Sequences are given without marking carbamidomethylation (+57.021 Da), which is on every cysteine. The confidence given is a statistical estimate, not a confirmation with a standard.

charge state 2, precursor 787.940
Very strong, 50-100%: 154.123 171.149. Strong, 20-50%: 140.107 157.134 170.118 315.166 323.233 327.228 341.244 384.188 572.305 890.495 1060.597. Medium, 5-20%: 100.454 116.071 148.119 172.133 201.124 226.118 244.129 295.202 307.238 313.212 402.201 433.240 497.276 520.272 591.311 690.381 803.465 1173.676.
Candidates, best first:
* [Carbamyl]-SLASLGLSLVASGGTAK, probability 90%
Modifications: carbamylation on the N-terminus | Elemental formula: C67H119N19O24 | Calculated monoisotopic mass: 1573.8675 Da | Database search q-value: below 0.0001 | Protein: Bifunctional purine biosynthesis protein ATIC (Atic, Q9CWJ9) | Residues: 23-39 | Protein's organism: Mus musculus | Observed mass: 1573.865 Da | Order not fixed by the main ion series: S1-L2, G13-K17
Ion assignments: 201.124 -> y2-NH3, 226.118 -> b2-H2O, 244.129 -> b2, 315.166 -> b3, 384.188 -> b4-H2O, 402.201 -> b4, 433.240 -> y5, 497.276 -> b5-H2O, 520.272 -> y6, 572.305 -> b6, 591.311 -> y7, 690.381 -> y8, 803.465 -> y9, 890.495 -> y10, 1060.597 -> y12, 1173.676 -> y13

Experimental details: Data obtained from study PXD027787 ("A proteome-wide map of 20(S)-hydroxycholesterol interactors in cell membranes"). Sampled organism(s): Mus musculus. Recorded for this sample: strain: NIH3T3; material: cell lysate; extract: biotinylated 20(S)-hydroxycholesterol probe pulldown. The proteins underwent trypsin digestion. The method of fragmentation was HCD.